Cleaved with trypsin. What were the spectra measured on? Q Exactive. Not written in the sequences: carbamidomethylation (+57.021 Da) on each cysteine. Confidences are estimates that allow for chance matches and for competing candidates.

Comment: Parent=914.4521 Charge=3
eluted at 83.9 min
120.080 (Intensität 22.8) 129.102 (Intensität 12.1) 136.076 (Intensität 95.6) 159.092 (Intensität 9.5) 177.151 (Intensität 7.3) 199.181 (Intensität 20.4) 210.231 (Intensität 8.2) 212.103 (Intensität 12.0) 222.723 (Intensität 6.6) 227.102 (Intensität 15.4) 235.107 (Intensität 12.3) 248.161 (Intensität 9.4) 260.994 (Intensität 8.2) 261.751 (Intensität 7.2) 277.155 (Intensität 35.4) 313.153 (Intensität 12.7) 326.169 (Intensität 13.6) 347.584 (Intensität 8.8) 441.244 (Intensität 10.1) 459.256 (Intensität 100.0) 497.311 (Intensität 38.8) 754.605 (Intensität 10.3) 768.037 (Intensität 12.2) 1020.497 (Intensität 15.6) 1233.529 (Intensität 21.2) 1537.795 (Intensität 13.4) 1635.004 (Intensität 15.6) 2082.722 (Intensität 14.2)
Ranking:
1) LYVWQDSDPEVLLYAVDFEPNTK, probability 0.60
Precursor neutral mass: 2740.334 Da
Annotation: F immonium at 120.080, y1-H2O at 129.102, Y immonium at 136.076, W immonium at 159.092, internal PN at 212.103, internal PE at 227.102, internal YA at 235.107, y2 at 248.161, b2 at 277.155, internal PNT at 313.153, internal PEV at 326.169, y4-H2O at 441.244, y4 at 459.256, y9 at 1020.497, b10 at 1233.529